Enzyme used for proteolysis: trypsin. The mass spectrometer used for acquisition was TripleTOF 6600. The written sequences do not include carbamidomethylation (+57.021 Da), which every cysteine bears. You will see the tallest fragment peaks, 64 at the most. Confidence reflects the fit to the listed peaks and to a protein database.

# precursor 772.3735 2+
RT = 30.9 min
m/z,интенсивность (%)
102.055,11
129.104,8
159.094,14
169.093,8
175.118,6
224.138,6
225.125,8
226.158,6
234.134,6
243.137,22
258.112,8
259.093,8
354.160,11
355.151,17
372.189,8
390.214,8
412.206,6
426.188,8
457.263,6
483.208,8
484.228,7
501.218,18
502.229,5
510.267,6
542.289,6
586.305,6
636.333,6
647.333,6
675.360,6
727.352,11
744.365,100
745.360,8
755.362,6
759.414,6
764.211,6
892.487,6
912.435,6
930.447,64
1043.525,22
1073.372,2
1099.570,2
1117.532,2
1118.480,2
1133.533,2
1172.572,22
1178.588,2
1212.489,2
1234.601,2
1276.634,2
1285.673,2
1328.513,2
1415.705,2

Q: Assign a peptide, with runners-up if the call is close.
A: EELELWPEQNTR
Reliability: 99%

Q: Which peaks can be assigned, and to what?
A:
m/z 102.055: a1
m/z 159.094: W immonium
m/z 175.118: y1
m/z 225.125: internal EL-H2O
m/z 243.137: internal EL
m/z 259.093: b2
m/z 354.160: b3-H2O
m/z 390.214: y3
m/z 483.208: b4-H2O
m/z 501.218: b4
m/z 744.365: y6
m/z 912.435: y7-H2O
m/z 930.447: y7
m/z 1043.525: y8
m/z 1172.572: y9
m/z 1285.673: y10

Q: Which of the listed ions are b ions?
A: b2 and b4.